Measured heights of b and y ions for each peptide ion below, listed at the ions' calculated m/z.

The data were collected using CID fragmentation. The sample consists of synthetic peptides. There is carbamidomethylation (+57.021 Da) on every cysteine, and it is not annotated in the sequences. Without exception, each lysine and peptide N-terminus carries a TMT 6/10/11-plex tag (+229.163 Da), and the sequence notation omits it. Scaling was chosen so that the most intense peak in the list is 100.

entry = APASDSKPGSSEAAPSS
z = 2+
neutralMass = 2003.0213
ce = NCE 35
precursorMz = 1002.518
#Mass,RA,Ion
301.21,10,b1
398.26,1,b2
469.30,5,b3
556.33,5,b4
623.83,4,y11^2
648.28,27,y7
667.34,2,y12^2
671.36,100,b5
758.39,24,b6
768.37,1,y14^2
852.42,17,y16^2
889.39,2,y10
906.48,5,b15^2
950.00,1,b16^2
1246.65,45,y11
1333.68,77,y12
1356.75,1,b10
1448.71,4,y13
1535.74,6,y14
1606.78,1,y15
1703.83,23,y16

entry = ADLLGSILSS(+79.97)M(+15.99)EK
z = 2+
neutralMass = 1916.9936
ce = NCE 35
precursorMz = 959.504
#Mass,RA,Ion
301.21,9,b1
376.28,100,y1
416.23,44,b2
505.32,19,y2
510.24,3,y6^2
529.32,31,b3
566.78,6,y7^2
610.30,9,y8^2
638.81,12,y9^2
642.40,41,b4
652.35,19,y3
695.35,6,y10^2
699.42,37,b5
751.89,9,y11^2
786.46,56,b6
809.40,25,y12^2
819.35,22,y4
899.54,81,b7
906.38,44,y5
1012.62,59,b8
1019.47,12,y6
1099.66,22,b9
1132.55,22,y7
1219.58,12,y8
1276.61,16,y9
1389.69,16,y10
1413.69,6,b11
1502.77,19,y11
1542.73,19,b12
1617.80,3,y12

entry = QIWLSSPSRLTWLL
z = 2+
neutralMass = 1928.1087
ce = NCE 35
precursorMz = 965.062
#Mass,RA,Ion
358.23,46,b1
444.77,4,y7^2
471.31,40,b2
580.33,2,y10^2
636.87,4,y11^2
642.87,17,b9^2
645.40,4,y5
657.39,48,b3
699.41,15,b10^2
729.91,8,y12^2
749.93,40,b11^2
770.48,48,b4
786.45,8,y13^2
801.50,10,y6
842.97,85,b12^2
857.51,33,b5
888.53,10,y7
899.51,100,b13^2
944.54,35,b6
985.58,33,y8
1041.59,2,b7
1072.61,29,y9
1128.63,4,b8
1159.65,65,y10
1272.73,42,y11
1284.73,6,b9
1397.81,4,b10
1458.81,60,y12
1498.86,8,b11
1571.89,33,y13
1684.94,4,b12

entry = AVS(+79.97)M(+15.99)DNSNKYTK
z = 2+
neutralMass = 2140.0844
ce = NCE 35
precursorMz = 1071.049
#Mass,RA,Ion
301.21,2,b1
376.28,12,y1
400.28,12,b2
477.32,8,y2
640.39,12,y3
656.88,23,y7^2
714.31,4,b4
751.36,3,b9^2
787.92,1,y9^2
829.34,36,b5
871.42,16,y10^2
883.42,8,b11^2
920.95,3,y11^2
943.38,27,b6
997.64,13,y4
1030.41,54,b7
1111.69,7,y5
1144.45,3,b8
1198.72,11,y6
1312.76,100,y7
1427.79,7,y8
1501.71,3,b9
1574.82,12,y9
1664.78,4,b10
1741.82,4,y10

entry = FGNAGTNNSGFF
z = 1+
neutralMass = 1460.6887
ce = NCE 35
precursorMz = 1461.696
#Mass,RA,Ion
434.26,4,b2
548.30,30,b3
619.34,30,b4
676.36,18,b5
777.41,23,b6
843.36,2,y8
891.45,41,b7
914.40,3,y9
1005.50,54,b8
1028.44,2,y10
1085.46,5,y11
1092.53,39,b9
1149.55,49,b10
1296.62,100,b11

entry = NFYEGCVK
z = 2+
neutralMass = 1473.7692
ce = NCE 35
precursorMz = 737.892
#Mass,RA,Ion
344.21,31,b1
376.28,33,y1
475.34,15,y2
491.28,27,b2
635.37,9,y3
654.34,35,b3
692.40,100,y4
783.39,60,b4
821.44,41,y5
840.41,9,b5
984.50,53,y6
1000.44,23,b6
1099.51,21,b7
1131.57,34,y7

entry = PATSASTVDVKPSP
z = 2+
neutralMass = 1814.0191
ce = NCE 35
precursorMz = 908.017
#Mass,RA,Ion
327.22,1,b1
398.26,4,b2
485.79,3,y7^2
499.31,5,b3
536.32,2,y8^2
579.83,2,y9^2
586.34,9,b4
657.41,17,y4
658.87,6,y11^2
709.39,1,y12^2
744.41,12,b6
744.91,5,y13^2
756.48,23,y5
758.44,100,b11^2
806.97,16,b12^2
845.46,19,b7
850.49,87,b13^2
871.51,21,y6
944.53,7,b8
970.58,3,y7
1059.55,44,b9
1071.62,4,y8
1158.66,16,y9
1229.69,4,y10
1316.73,5,y11
1417.77,2,y12
1488.81,3,y13
1515.88,1,b11

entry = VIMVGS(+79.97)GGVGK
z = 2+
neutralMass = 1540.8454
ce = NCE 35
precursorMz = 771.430
#Mass,RA,Ion
329.24,42,b1
376.28,63,y1
407.21,1,y6^2
433.30,35,y2
435.72,2,y7^2
442.32,50,b2
485.25,6,y8^2
532.37,17,y3
550.77,3,y9^2
573.36,71,b3
589.39,14,y4
607.31,20,y10^2
646.41,100,y5
672.43,98,b4
729.45,50,b5
813.41,14,y6
870.43,23,y7
896.45,3,b6
953.47,4,b7
969.50,31,y8
1010.49,8,b8
1100.54,17,y9
1109.56,23,b9
1166.58,26,b10
1213.62,24,y10

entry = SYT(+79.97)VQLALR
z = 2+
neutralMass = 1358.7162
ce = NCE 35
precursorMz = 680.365
#Mass,RA,Ion
288.20,5,y2
317.20,5,b1
359.24,12,y3
472.32,20,y4
480.27,7,b2
600.38,24,y5
661.28,5,b3
699.45,100,y6
760.35,2,b4
880.47,2,y7
888.41,19,b5
1001.49,10,b6
1043.53,2,y8
1072.53,8,b7
1185.61,8,b8

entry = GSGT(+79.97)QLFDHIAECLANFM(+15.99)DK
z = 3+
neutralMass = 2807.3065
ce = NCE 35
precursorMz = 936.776
#Mass,RA,Ion
376.28,16,y1
485.75,1,y6^2
491.30,5,y2
612.26,5,b4
622.30,1,y8^2
626.78,10,b9^2
638.34,8,y3
683.32,8,b10^2
686.83,1,y9^2
718.84,8,b11^2
722.34,4,y10^2
740.32,2,b5
778.89,2,y11^2
783.36,8,b12^2
785.41,12,y4
847.42,12,y12^2
853.40,6,b6
863.38,15,b13^2
899.45,26,y5
904.93,100,y13^2
919.92,3,b14^2
955.44,16,b15^2
970.49,22,y6
978.46,3,y14^2
1000.47,5,b7
1012.46,17,b16^2
1035.01,1,y15^2
1083.57,7,y7
1086.00,7,b17^2
1099.03,2,y16^2
1115.50,10,b8
1159.51,6,b18^2
1189.54,1,y17^2
1217.03,11,b19^2
1218.05,5,y18^2
1243.60,10,y8
1252.56,3,b9
1365.64,2,b10
1372.64,7,y9
1443.68,13,y10
1556.77,2,y11

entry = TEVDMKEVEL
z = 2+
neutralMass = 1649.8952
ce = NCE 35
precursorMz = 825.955
#Mass,RA,Ion
331.22,3,b1
360.21,1,y3
460.26,12,b2
489.26,2,y4
546.79,13,y7^2
559.33,6,b3
581.83,14,b6^2
596.33,1,y8^2
646.35,60,b7^2
660.85,8,y9^2
674.36,54,b4
695.89,45,b8^2
760.41,100,b9^2
805.40,4,b5
846.51,8,y5
977.55,44,y6
1092.58,10,y7
1162.65,1,b6
1191.65,8,y8
1291.70,1,b7
1320.69,6,y9

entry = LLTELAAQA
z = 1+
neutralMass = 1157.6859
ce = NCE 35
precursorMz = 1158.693
#Mass,RA,Ion
343.25,2,b1
456.34,8,b2
557.39,10,b3
686.43,43,b4
799.51,63,b5
816.45,2,y8
870.55,100,b6
941.59,98,b7
1069.65,92,b8

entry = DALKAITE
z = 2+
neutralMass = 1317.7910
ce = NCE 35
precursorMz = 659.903
#Mass,RA,Ion
249.11,1,y2
345.20,14,b1
416.23,6,b2
443.79,19,b4^2
479.31,68,b5^2
529.32,7,b3
535.85,100,b6^2
586.38,44,b7^2
790.49,8,y5
886.58,2,b4
903.57,6,y6
957.61,2,b5
974.61,14,y7
1070.70,2,b6